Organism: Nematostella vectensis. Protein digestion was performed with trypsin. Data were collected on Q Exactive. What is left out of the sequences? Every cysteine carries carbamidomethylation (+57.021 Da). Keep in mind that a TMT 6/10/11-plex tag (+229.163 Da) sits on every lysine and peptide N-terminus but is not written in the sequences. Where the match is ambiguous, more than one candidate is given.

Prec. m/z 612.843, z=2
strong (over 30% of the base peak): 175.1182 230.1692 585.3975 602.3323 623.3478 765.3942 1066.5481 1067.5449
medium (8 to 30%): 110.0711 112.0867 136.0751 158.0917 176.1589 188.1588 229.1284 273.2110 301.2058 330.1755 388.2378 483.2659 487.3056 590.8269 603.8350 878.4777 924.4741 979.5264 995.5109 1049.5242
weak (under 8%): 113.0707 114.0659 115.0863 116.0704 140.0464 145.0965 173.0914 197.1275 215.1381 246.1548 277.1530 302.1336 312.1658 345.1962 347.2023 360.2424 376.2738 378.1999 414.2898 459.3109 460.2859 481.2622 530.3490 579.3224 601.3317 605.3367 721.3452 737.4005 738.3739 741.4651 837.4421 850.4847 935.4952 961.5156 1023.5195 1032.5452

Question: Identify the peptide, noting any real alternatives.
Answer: ASVDYLTAR (prob. 99%)

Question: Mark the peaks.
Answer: R-NH3 immonium at 112.0867 | Y immonium at 136.0751 | internal-TA-CO at 145.0965 | y1-NH3 at 158.0917 | internal-TA at 173.0914 | y1 at 175.1182 | internal-LT-H2O at 197.1275 | internal-LT at 215.1381 | y2-NH3 at 229.1284 | intact tag at 230.1692 | y2 at 246.1548 | a1 at 273.2110 | internal-YL at 277.1530 | b1 at 301.2058 | internal-SVD at 302.1336 | y3-NH3 at 330.1755 | y3 at 347.2023 | a2 at 360.2424 | internal-YLT at 378.1999 | b2 at 388.2378 | a3 at 459.3109 | y4 at 460.2859 | b3 at 487.3056 | b4 at 602.3323 | precursor-H2O^2 at 603.8350 | y5-H2O at 605.3367 | y5 at 623.3478 | y6-NH3 at 721.3452 | a5 at 737.4005 | y6 at 738.3739 | b5 at 765.3942 | y7 at 837.4421 | a6 at 850.4847 | b6 at 878.4777 | y8 at 924.4741 | b7-H2O at 961.5156 | b7 at 979.5264 | b8-H2O at 1032.5452

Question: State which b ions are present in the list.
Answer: b1, b2, b3, b4, b5, b6 and b7.

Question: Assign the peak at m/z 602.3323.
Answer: Ion: b4. m/z: 602.3323. Corresponds to the first 4 residues (ASVD), charge 1+.

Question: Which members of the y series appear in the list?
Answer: y1, y2, y3, y4, y5, y6, y7 and y8.